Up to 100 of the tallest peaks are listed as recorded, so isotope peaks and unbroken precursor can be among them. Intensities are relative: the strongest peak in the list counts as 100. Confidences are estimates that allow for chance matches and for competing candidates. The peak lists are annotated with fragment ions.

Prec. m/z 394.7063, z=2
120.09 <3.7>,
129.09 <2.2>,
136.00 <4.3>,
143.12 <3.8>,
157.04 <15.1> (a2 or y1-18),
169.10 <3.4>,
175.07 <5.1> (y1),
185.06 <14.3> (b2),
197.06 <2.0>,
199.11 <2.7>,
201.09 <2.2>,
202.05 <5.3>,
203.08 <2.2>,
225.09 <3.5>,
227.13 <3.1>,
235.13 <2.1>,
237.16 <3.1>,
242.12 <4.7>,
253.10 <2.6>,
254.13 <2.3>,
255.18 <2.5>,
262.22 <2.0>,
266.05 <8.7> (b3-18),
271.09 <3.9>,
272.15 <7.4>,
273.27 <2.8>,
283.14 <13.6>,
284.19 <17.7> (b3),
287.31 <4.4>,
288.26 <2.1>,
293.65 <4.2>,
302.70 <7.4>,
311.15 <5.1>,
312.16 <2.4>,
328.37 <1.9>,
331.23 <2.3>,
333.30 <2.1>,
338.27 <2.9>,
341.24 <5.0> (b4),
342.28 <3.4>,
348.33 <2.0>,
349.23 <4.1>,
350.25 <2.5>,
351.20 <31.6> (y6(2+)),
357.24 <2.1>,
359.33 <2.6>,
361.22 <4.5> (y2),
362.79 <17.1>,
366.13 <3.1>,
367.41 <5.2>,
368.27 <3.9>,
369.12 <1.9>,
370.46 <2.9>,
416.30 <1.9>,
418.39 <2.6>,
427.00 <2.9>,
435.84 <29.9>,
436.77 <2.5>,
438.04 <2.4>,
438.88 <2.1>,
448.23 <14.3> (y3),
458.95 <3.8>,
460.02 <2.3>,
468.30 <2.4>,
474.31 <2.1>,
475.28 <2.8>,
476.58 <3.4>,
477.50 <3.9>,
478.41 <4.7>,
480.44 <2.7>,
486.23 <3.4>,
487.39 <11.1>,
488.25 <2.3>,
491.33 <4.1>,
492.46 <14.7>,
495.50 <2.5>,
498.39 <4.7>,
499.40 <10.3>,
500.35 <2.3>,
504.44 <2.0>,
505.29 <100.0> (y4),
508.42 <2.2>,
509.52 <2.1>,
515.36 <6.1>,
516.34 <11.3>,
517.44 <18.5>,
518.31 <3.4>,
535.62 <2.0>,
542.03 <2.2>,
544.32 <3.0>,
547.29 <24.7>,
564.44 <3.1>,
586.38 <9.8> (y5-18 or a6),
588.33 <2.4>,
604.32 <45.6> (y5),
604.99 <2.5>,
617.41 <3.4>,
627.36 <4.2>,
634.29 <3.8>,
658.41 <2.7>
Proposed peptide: SPVGSWR
How sure: very high
Next best: -
Modified residues: none; Calculated monoisotopic mass: 787.3977 Da; Error: +0.5 ppm; Explained intensity: 41%; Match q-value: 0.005; Neutral mass: 787.398 Da; Residues the ladder does not order: none

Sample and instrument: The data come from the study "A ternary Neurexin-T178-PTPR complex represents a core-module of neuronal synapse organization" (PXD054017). Species listed for the study: Mus musculus and Rattus norvegicus. Recorded for this sample: material: brain membrane fraction; treatment: affinity purification with anti-NRX1A; method: Orbitrap Elite, CID top10. Proteins were proteolysed with trypsin. Fragments were measured at unit resolution, so match them within 0.5 m/z.